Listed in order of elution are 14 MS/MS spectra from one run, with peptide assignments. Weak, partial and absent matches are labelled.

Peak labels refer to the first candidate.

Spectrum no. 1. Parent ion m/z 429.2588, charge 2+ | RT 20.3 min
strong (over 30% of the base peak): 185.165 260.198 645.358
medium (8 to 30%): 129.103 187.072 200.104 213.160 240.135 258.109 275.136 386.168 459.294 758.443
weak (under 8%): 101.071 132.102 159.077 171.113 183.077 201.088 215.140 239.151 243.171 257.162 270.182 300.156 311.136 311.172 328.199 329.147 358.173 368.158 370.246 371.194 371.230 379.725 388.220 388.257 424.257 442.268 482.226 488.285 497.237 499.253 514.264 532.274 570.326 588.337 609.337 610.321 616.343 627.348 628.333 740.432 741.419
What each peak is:
132.102	y1 +L
260.198	y2 +K
388.257	y3 +Q
459.294	y4 +A
588.337	y5 +E
645.358	y6 +G
758.443	y7 +L
379.725	y7²⁺
213.160	b2 +VL
270.182	b3 +G
243.171	y2-NH3
370.246	y3-H2O
371.230	y3-NH3
442.268	y4-NH3
570.326	y5-H2O
627.348	y6-H2O
628.333	y6-NH3
740.432	y7-H2O
741.419	y7-NH3
185.165	a2
159.077	int(GE-CO)
171.113	int(LG)
183.077	int(EA-H2O)
187.072	int(GE)
200.104	int(AQ)
201.088	int(EA)
257.162	int(QK)
258.109	int(GEA)
300.156	int(LGE)
311.136	int(EAQ-H2O)
328.199	int(AQK)
329.147	int(EAQ)
371.194	int(LGEA)
386.168	int(GEAQ)
101.071	imm Q
Possible peptides:
#1 VLGEAQKL (99%)

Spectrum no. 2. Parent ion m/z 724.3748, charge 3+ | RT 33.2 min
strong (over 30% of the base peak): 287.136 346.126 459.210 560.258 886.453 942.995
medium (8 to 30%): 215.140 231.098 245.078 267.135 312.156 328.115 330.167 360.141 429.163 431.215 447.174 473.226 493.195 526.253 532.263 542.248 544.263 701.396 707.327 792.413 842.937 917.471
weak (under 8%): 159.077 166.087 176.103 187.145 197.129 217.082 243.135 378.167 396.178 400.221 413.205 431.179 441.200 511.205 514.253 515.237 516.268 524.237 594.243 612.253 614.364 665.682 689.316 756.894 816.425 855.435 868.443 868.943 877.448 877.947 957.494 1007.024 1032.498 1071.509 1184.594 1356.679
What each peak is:
614.364	y5
701.396	y6 +S
816.425	y7 +D
917.471	y8 +T
1032.498	y9 +D
1356.679	y12 +PVQ
756.894	y13²⁺ +R
792.413	y14²⁺ +A
842.937	y15²⁺ +T
886.453	y16²⁺ +S
942.995	y17²⁺ +I
1007.024	y18²⁺ +Q
159.077	b2 +TG
287.136	b3 +Q
400.221	b4 +I
215.140	y2-H2O
877.448	y16-H2O²⁺
877.947	y16-NH3²⁺
Possible peptides:
#1 TGQISTARPVQDTDSPRQTL (99%)

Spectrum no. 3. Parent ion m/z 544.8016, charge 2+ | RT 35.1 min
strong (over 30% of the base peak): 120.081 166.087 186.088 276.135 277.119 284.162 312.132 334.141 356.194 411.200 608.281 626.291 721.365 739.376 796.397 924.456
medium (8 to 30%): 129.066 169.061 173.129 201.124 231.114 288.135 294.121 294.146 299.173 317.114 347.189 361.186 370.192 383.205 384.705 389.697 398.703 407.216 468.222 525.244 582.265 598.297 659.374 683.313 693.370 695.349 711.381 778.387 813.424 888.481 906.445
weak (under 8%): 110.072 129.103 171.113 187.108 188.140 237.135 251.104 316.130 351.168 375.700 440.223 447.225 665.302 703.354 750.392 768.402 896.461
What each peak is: no ion series assigned
Possible peptides: none found

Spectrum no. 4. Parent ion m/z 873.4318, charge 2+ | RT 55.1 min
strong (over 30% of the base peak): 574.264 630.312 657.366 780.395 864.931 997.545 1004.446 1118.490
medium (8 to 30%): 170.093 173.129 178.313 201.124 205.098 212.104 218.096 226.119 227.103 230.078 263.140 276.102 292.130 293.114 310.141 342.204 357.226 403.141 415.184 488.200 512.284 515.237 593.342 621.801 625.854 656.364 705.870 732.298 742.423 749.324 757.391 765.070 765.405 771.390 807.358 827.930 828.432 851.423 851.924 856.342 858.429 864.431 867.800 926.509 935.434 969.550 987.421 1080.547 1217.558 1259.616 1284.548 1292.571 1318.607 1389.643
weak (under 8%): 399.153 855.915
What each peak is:
205.098	y1 +W
749.324	y5
1004.446	y8 +PSA
1118.490	y9 +N
1217.558	y10 +V
1318.607	y11 +T
1389.643	y12 +A
201.124	b2 +SL
357.226	b3 +R
742.423	b7
926.509	b9 +PS
997.545	b10 +A
625.854	b12²⁺ +PR
705.870	b13²⁺ +C[Carbamidomethyl]
771.390	b14²⁺ +M
732.298	y5-NH3
987.421	y8-NH3
512.284	b5-NH3
173.129	a2
969.550	a10
864.431	precursor-H2O²⁺
864.931	precursor-H2O²⁺+i
Possible peptides:
#1 SLRATVNPSAPRC[Carbamidomethyl]MW (99%)

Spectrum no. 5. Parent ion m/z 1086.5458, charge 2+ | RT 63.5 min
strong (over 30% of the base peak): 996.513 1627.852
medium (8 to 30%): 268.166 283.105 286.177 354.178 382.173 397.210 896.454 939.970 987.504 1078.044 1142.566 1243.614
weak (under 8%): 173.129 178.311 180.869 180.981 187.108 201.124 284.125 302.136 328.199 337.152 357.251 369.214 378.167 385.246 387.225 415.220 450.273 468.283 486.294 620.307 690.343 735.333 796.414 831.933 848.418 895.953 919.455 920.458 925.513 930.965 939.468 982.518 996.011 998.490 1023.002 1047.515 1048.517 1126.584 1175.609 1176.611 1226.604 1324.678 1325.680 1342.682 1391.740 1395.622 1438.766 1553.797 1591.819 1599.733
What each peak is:
1324.678	y12
328.199	b3 +KAQ
620.307	b5 +YE
735.333	b6 +D
848.418	b7 +I
919.455	b8 +A
1047.515	b9 +Q
1175.609	b10 +K
895.953	b16²⁺
939.468	b17²⁺ +S
996.011	b18²⁺ +L
987.504	b18-NH3²⁺
1078.044	precursor-NH3²⁺
920.458	b8+i
1048.517	b9+i
Possible peptides:
#1 KAQYEDIAQKSKAEAESLY (90%)

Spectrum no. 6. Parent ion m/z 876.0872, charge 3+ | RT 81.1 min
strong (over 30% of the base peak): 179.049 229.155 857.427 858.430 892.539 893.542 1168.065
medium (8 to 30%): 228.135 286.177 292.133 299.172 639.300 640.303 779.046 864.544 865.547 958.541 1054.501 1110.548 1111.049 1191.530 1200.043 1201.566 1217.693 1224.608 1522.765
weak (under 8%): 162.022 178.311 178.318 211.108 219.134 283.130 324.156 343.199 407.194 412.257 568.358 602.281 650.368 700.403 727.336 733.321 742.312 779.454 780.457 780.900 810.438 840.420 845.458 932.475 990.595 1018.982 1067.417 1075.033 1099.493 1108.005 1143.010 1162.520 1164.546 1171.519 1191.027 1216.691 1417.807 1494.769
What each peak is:
179.049	y1 +C[Carbamidomethyl]
292.133	y2 +I
1108.005	y19²⁺
1164.546	y20²⁺ +L
228.135	b2 +VQ
299.172	b3 +A
412.257	b4 +L
932.475	b16²⁺
1075.033	b19²⁺ +PGM
1110.548	b20²⁺ +A
1168.065	b21²⁺ +D
1224.608	b22²⁺ +I
1099.493	y19-NH3²⁺
211.108	b2-NH3
1111.049	b20²⁺+i
Possible peptides:
#1 VQALVEHVKEEC[Carbamidomethyl]DRLGPGMADIC[Carbamidomethyl] (90%)

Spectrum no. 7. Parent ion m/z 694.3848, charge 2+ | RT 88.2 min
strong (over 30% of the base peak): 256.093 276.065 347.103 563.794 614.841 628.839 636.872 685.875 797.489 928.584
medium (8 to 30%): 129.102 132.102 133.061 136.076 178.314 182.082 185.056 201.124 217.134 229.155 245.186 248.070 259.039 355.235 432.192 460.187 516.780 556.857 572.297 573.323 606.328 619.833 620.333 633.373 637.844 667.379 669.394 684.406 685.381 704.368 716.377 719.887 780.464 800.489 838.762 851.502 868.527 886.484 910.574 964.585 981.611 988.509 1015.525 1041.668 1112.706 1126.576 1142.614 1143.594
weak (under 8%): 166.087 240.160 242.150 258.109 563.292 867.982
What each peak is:
132.102	y1 +L
245.186	y2 +L
800.489	y7
928.584	y8 +K
1041.668	y9 +I
1112.706	y10 +A
556.857	y10²⁺
636.872	y11²⁺ +C[Carbamidomethyl]
276.065	b2 +DC[Carbamidomethyl]
347.103	b3 +A
460.187	b4 +I
716.377	b6 +KK
886.484	b8 +GL
1015.525	b9 +E
1143.594	b10 +Q
572.297	b10²⁺
628.839	b11²⁺ +L
355.235	y3-H2O
910.574	y8-H2O
563.292	b10-H2O²⁺
619.833	b11-H2O²⁺
248.070	a2
432.192	a4
685.381	precursor-H2O²⁺
685.875	precursor-NH3²⁺
242.150	int(QL)
258.109	int(EQ)
Possible peptides:
#1 DC[Carbamidomethyl]AIKKGLEQLL (99%)

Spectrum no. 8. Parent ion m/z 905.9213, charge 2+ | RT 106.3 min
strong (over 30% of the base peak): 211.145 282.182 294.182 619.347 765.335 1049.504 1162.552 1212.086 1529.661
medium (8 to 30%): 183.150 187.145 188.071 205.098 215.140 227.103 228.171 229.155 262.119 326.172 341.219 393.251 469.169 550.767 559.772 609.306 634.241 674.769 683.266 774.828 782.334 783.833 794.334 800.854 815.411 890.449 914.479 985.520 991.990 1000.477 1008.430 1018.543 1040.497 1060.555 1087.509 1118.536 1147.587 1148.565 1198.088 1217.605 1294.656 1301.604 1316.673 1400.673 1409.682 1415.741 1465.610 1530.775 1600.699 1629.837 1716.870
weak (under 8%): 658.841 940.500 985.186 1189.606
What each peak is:
890.449	y8
1060.555	y10 +GL
1147.587	y11 +S
1294.656	y12 +F
1409.682	y13 +D
985.520	y9-H2O
Possible peptides:
#1 SENADFSGLTEDN[Deamidated]GLKL (80%)
#2 none of these (20%)

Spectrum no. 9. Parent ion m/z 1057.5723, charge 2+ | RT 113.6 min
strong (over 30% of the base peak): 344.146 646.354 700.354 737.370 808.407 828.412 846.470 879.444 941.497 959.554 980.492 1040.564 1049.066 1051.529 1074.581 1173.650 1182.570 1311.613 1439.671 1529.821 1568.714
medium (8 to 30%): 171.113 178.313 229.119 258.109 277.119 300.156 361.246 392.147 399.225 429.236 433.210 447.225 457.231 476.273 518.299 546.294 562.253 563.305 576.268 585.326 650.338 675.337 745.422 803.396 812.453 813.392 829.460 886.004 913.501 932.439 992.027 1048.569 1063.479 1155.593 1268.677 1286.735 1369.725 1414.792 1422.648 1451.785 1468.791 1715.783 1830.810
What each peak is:
361.246	y3 +KTL
646.354	y6 +GNN
745.422	y7 +V
846.470	y8 +T
959.554	y9 +L
1074.581	y10 +D
1173.650	y11 +V
1286.735	y12 +I
1414.792	y13 +Q
1529.821	y14 +D
829.460	y15²⁺ +K
886.004	y16²⁺ +L
229.119	b2 +ID
344.146	b3 +D
457.231	b4 +L
585.326	b5 +K
700.354	b6 +D
828.412	b7 +Q
941.497	b8 +I
1040.564	b9 +V
1155.593	b10 +D
1268.677	b11 +L
1369.725	b12 +T
1468.791	b13 +V
992.027	b18²⁺
429.236	a4
913.501	a8
1048.569	precursor-H2O²⁺
1049.066	precursor-NH3²⁺
Possible peptides:
#1 IDDLKDQIVDLTVGNNKTL (99%)

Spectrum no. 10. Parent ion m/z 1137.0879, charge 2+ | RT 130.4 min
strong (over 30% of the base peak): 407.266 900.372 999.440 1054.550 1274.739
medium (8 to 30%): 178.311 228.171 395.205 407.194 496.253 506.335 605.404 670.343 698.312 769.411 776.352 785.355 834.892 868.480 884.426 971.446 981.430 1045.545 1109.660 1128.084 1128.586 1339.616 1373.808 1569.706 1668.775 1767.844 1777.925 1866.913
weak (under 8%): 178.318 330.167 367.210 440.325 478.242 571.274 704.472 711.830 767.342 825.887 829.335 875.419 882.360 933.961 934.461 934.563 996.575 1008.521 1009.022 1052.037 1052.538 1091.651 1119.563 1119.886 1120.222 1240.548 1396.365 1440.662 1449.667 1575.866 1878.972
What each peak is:
407.266	y3 +KLF
506.335	y4 +V
605.404	y5 +V
704.472	y6 +V
934.563	y8 +TE
1274.739	y12
1373.808	y13 +V
1575.866	y15 +SD
1777.925	y17 +SD
1878.972	y18 +T
1008.521	y19²⁺ +H
1052.037	y20²⁺ +S
395.205	b4
496.253	b5 +T
698.312	b7 +SD
900.372	b9 +SD
999.440	b10 +V
1240.548	b13 +PSG
1339.616	b14 +V
1440.662	b15 +T
1569.706	b16 +E
1668.775	b17 +V
834.892	b17²⁺
1767.844	b18 +V
884.426	b18²⁺
1866.913	b19 +V
933.961	b19²⁺
1054.550	b21²⁺ +KL
478.242	b5-H2O
882.360	b9-H2O
981.430	b10-H2O
711.830	b15-H2O²⁺
776.352	b16-H2O²⁺
825.887	b17-H2O²⁺
875.419	b18-H2O²⁺
1045.545	b21-H2O²⁺
367.210	a4
971.446	a10
1128.084	precursor-H2O²⁺
1128.586	precursor-NH3²⁺
228.171	int(VK)
330.167	int(VTE)
440.325	int(VVKL)
571.274	int(PSGVTE)
934.461	b19²⁺+i
1009.022	y19²⁺+i
1052.538	y20²⁺+i
Possible peptides:
#1 VASHTSDSDVPSGVTEVVVKLF (99%)

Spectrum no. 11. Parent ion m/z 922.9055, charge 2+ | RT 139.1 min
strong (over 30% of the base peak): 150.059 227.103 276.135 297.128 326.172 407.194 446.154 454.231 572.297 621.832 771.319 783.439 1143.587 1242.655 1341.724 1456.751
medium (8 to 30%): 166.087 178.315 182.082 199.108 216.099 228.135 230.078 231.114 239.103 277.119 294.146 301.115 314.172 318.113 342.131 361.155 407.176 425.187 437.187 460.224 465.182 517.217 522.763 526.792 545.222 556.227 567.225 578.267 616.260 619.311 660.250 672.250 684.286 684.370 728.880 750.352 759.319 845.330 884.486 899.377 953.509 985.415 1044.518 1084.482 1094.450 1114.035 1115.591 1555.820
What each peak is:
182.082	y1 +Y
239.103	y2 +G
318.113	b3 +AMD
465.182	b4 +F
578.267	b5 +I
1094.450	b10
437.187	a4
Possible peptides:
#1 AMDFINDATDVNDALGY (90%)

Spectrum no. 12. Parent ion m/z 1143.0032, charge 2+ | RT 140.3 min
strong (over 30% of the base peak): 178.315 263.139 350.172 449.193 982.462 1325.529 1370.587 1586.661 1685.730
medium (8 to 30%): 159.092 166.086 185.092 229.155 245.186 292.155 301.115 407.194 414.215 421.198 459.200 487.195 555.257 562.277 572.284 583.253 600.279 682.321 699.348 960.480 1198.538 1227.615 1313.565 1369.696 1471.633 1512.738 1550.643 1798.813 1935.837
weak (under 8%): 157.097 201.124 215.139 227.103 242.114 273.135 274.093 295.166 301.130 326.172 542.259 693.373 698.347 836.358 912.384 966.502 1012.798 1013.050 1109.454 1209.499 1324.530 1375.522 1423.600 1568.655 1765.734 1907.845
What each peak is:
166.086	y1 +F
263.139	y2 +P
350.172	y3 +S
960.480	y9
1198.538	y11 +SE[Cation:Na]
1313.565	y12 +D
1370.587	y13 +G
1471.633	y14 +T
1586.661	y15 +D
1685.730	y16 +V
1798.813	y17 +L
301.115	b3 +ADN
487.195	b4 +W
600.279	b5 +L
699.348	b6 +V
1325.529	b12
1550.643	b14 +PQ
1765.734	b16 +SQ
1935.837	b18 +GL
1568.655	y15-H2O
583.253	b5-NH3
682.321	b6-NH3
459.200	a4
572.284	a5
1907.845	a18
157.097	int(SP-CO)
185.092	int(SP)
201.124	int(LS)
273.135	int(NW-CO)
301.130	int(NW)
414.215	int(NWL)
159.092	imm W
Possible peptides:
#1 ADNWLVDTGDSEPQSQGLSPF plus a sodium ion in place of a proton (+21.982 Da), site not determined (90%)

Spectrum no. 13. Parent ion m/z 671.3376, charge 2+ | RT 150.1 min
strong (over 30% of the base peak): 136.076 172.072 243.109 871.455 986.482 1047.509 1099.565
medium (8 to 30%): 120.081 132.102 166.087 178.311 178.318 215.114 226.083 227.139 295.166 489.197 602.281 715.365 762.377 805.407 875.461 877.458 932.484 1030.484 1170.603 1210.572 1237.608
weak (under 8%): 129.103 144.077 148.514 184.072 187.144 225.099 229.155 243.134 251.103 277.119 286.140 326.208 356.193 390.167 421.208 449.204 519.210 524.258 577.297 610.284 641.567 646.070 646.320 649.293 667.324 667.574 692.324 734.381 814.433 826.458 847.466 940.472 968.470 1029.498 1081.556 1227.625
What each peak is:
132.102	y1 +L
295.166	y2 +Y
489.197	y4 +GD[Cation:Na]
602.281	y5 +L
715.365	y6 +I
814.433	y7 +V
871.455	y8 +G
986.482	y9 +D
1099.565	y10 +L
1170.603	y11 +A
1227.625	y12 +G
172.072	b2 +NG
243.109	b3 +A
356.193	b4 +L
1047.509	b11
1210.572	b12 +Y
968.470	y9-H2O
1081.556	y10-H2O
225.099	b3-H2O
226.083	b3-NH3
610.284	b7-NH3
1029.498	b11-H2O
1030.484	b11-NH3
144.077	a2
215.114	a3
286.140	int(LDG)
421.208	int(ILGD[Cation:Na])
136.076	imm Y
Possible peptides:
#1 NGALDGVILGDYL and a sodium ion in place of a proton (+21.982 Da), position not fixed by the fragments (90%)

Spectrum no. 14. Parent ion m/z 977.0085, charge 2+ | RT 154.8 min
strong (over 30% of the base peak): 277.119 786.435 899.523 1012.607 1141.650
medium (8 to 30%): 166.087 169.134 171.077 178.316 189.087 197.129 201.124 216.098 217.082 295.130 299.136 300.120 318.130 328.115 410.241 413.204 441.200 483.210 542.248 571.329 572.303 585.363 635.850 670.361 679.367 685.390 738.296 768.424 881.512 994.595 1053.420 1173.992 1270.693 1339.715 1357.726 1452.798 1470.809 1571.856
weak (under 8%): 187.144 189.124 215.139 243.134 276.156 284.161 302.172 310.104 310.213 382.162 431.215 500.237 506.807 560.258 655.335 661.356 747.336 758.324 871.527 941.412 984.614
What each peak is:
166.087	y1 +F
295.130	y2 +E
382.162	y3 +S
483.210	y4 +T
941.412	y8
572.303	b5
685.390	b6 +L
786.435	b7 +T
899.523	b8 +L
1012.607	b9 +I
506.807	b9²⁺
1141.650	b10 +E
571.329	b10²⁺
1270.693	b11 +E
635.850	b11²⁺
1357.726	b12 +S
679.367	b12²⁺
1470.809	b13 +L
1571.856	b14 +T
277.119	y2-H2O
768.424	b7-H2O
881.512	b8-H2O
994.595	b9-H2O
1339.715	b12-H2O
670.361	b12-H2O²⁺
1452.798	b13-H2O
871.527	a8
984.614	a9
171.077	int(TS-H2O)
187.144	int(LT-CO)
189.087	int(TS)
197.129	int(LT-H2O)
201.124	int(VT)
215.139	int(LT)
217.082	int(ES)
243.134	int(IE)
284.161	int(SLT-H2O)
300.120	int(TSE-H2O)
302.172	int(SLT)
318.130	int(TSE)
431.215	int(ESLT)
Possible peptides:
#1 KVTQN[Deamidated]LTLIEESLTSEF (85%)
#2 KVTQ[Deamidated]NLTLIEESLTSEF (10%)

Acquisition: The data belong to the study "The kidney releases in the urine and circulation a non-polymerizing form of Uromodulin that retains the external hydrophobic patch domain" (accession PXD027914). This sample is of Homo sapiens origin. Sample conditions: method: Orbitrap Fusion Lumos, chymotrypsin digest, EThcD. Protein digestion was performed with chymotrypsin. Fragmentation mode: HCD.